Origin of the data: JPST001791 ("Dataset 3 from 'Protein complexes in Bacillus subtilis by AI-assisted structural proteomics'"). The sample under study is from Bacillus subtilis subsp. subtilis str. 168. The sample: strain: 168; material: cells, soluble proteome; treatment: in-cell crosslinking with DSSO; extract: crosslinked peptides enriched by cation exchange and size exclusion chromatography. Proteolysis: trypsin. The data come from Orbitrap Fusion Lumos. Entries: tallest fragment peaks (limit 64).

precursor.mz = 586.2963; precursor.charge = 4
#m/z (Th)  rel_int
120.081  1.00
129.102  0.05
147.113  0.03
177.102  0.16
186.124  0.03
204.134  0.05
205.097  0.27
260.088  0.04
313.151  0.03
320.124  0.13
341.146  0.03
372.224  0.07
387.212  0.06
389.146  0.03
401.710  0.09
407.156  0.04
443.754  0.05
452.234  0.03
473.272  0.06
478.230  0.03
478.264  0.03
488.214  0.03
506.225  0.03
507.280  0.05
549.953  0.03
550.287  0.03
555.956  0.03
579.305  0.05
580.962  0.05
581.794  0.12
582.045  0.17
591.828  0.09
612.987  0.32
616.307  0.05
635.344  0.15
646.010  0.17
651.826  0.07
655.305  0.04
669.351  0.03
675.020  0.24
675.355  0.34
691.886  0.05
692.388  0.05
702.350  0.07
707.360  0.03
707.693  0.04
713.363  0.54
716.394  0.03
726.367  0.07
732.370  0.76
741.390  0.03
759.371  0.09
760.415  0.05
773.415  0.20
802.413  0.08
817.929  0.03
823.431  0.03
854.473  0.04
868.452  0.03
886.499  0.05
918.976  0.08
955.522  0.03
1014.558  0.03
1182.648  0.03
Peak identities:
147.113  y1 +K
204.134  y2 +G
372.224  y4 +PA
473.272  y5 +T
716.394  y7 +KD
773.415  y8 +G
387.212  y8 2+
886.499  y9 +I
443.754  y9 2+
1014.558  y11 +GA
1182.648  y13 +PA
591.828  y13 2+
635.344  y14 2+ +S
691.886  y15 2+ +I
760.415  y16 2+ +H
507.280  y16 3+
817.929  y17 2+ +D
868.452  y18 2+ +T
579.305  y18 3+
918.976  y19 2+ +T
612.987  y19 3+
646.010  y20 3+ +V
675.020  y21 3+ +S
713.363  y22 3+ +D
732.370  y23 3+ +G
205.097  b2 +FG
320.124  b3 +D
407.156  b4 +S
506.225  b5 +V
129.102  y1-H2O
186.124  y2-H2O
389.146  b4-H2O
488.214  b5-H2O
177.102  a2
478.230  a5
581.794  prec-H2O 4+
582.045  prec-NH3 4+
260.088  int(GDS)
313.151  int(SPAG)
120.081  imm F
675.355  y21 3+ 13C
692.388  y15 2+ 13C
Leading candidate: FGDSVTTDHISPAGAIGKDTPAGK (prob. 99%)
PTMs: none
Share of listed intensity explained: 85%
Cleavages seen: 19 of 23
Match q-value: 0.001
Protein's organism: Bacillus subtilis
Measured neutral mass: 2341.156 Da
Order not fixed by the main ion series: P12-A13, G14-A15, K18-D19, P21-A22